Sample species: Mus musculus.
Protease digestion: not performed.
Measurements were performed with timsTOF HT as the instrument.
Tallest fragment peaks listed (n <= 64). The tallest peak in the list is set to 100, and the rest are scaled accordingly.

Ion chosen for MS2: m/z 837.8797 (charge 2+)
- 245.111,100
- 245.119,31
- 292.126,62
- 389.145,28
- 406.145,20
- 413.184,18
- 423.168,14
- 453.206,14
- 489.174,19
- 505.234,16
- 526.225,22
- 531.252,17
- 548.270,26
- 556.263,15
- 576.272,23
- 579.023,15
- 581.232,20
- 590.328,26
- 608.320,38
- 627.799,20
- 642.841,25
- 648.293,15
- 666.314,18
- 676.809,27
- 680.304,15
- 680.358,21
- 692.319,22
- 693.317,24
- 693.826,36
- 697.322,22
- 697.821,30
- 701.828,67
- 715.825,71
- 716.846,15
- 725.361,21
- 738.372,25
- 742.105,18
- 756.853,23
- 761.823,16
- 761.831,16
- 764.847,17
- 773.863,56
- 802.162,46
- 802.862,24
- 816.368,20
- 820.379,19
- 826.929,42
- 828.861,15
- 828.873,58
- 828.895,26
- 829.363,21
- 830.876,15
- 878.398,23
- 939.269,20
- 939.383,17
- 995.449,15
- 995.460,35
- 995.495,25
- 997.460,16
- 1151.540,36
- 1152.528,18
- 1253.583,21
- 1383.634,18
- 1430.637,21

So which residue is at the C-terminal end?
E (glutamate).

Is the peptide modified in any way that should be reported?
The answer is no.

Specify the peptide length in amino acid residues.
Number of residues: 15.

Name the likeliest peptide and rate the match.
{"YQMTGVEEGARAHPE": "confident, 99%"}

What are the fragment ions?
245.11	y2
453.21	y4
995.45	y9
1151.54	y11
576.27	y11++
1383.63	y13
692.32	y13++
292.13	b2
423.17	b3
581.23	b5
680.30	b6
1430.64	b13
715.83	b13++
406.15	b3-NH3
828.87	prec-H2O++
829.36	prec-NH3++

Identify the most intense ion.
Peak m/z 245.111 -> y2: the last 2 residues (PE), charge 1+.